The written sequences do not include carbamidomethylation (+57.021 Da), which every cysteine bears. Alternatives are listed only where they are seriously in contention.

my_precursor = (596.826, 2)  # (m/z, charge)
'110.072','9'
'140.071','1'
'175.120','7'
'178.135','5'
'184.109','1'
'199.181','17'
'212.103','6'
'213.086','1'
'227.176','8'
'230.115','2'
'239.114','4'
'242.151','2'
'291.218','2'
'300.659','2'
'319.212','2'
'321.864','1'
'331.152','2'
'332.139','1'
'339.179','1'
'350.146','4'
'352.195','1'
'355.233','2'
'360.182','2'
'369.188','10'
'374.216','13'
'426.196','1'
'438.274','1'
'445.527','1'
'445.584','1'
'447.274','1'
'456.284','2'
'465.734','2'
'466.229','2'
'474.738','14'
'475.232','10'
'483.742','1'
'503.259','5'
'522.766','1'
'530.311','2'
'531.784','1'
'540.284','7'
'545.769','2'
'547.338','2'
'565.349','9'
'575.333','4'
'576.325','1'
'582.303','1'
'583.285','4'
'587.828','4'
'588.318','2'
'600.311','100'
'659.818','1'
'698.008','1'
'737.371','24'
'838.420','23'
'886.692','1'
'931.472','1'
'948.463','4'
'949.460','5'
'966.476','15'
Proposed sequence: LLQTHPEAQR
Certainty: 0.99
Other contenders: nothing close
Mods: none | Chemical formula: C51H85N17O16 | Calculated monoisotopic mass: 1191.6360 Da | Share of listed intensity explained: 85% | Cleavages seen: 8 of 9 | Protein's organism: Homo sapiens | Precursor neutral mass: 1191.637 Da | Residues the ladder does not order: A8-Q9
Fragment assignments:
- 175.120: y1+
- 374.216: y3+
- 503.259: y4+
- 600.311: y5+
- 300.659: y5++
- 737.371: y6+
- 369.188: y6++
- 838.420: y7+
- 966.476: y8+
- 483.742: y8++
- 540.284: y9++
- 227.176: b2+
- 355.233: b3+
- 456.284: b4+
- 582.303: y5-H2O+
- 583.285: y5-NH3+
- 360.182: y6-H2O++
- 948.463: y8-H2O+
- 949.460: y8-NH3+
- 474.738: y8-H2O++
- 475.232: y8-NH3++
- 438.274: b4-H2O+
- 575.333: b5-H2O+
- 199.181: a2+
- 587.828: parent-H2O++
- 588.318: parent-NH3++
- 212.103: int. QT-H2O
- 230.115: int. QT
- 239.114: int. TH
- 242.151: int. LQ
- 426.196: int. PEAQ
- 110.072: immonium H

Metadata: The analysed material came from Homo sapiens. Note that fragmentation was by HCD.